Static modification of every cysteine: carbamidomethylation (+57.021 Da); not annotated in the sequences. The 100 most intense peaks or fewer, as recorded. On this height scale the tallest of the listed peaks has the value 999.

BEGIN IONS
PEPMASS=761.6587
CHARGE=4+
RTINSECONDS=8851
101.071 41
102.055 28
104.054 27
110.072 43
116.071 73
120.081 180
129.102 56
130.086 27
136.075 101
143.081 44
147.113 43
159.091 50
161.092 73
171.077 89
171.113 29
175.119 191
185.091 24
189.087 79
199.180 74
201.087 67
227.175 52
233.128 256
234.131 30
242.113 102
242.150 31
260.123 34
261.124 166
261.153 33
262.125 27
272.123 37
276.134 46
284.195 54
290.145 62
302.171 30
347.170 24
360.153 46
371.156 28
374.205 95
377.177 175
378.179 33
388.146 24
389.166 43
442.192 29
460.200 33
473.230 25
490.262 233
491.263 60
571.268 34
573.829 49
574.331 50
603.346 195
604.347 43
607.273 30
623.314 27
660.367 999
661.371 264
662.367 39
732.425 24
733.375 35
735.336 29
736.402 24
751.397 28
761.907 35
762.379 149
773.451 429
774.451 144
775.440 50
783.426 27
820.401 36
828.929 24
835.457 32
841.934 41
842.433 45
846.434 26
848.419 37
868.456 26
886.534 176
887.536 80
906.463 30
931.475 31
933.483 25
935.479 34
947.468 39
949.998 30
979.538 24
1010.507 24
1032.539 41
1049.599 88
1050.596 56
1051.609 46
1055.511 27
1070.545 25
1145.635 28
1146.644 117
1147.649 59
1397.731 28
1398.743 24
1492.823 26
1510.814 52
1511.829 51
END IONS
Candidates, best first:
  STAEAFQIVLSHLLGDAGSPYLIGLISDR: 0.99
PTMs: none | Molecular formula: C137H219N35O43 | Calculated mass: 3042.6026 Da | Explained intensity: 82% | Cleavages seen: 20 of 28 | Source protein: Protein spinster homolog 1 (Spns1, Q8R0G7) | Observed mass: 3042.606 Da
Labelled peaks:
y1+	175.12
y2+	290.15
y3+	377.18
y4+	490.26
y5+	603.35
y5++	302.17
y6+	660.37
y7+	773.45
y8+	886.53
y9+	1049.60
y10+	1146.64
y10++	573.83
b2+	189.09
b3+	260.12
b4+	389.17
b5+	460.20
b6+	607.27
b7+	735.34
b8+	848.42
b13+	1397.73
b14+	1510.81
b16++	841.93
y3-NH3+	360.15
y4-NH3+	473.23
b2-H2O+	171.08
b3-H2O+	242.11
b4-H2O+	371.16
b5-H2O+	442.19
b14-H2O+	1492.82
b17-H2O++	868.46
b21-H2O++	1070.55
a2+	161.09
int. LG	171.11
int. SP	185.09
int. LL-CO	199.18
int. AE	201.09
int. LL	227.18
int. PY-CO	233.13
int. QI	242.15
int. PY	261.12
int. AEA	272.12
int. FQ	276.13
int. LLG	284.20
int. AFQ	347.17
int. PYL	374.21
immonium Q	101.07
immonium E	102.06
immonium H	110.07
immonium F	120.08
immonium Y	136.08
int. PY-CO 13C	234.13
int. PY 13C	262.13
y3+ 13C	378.18
y4+ 13C	491.26
y10++ 13C	574.33
y5+ 13C	604.35
y6+ 13C	661.37
y7+ 13C	774.45
b16++ 13C	842.43
y8+ 13C	887.54
y9+ 13C	1050.60
y9+ 13C2	1051.61
y10+ 13C	1147.65
b13+ 13C	1398.74
b14+ 13C	1511.83

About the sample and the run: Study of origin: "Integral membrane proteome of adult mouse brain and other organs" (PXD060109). In terms of species, the sample is from Mus musculus. Experimental condition: genotype: wild type; material: spleen; extract: integral membrane fraction (carbonate-extracted); time: adult. Peptides were generated by digestion with trypsin.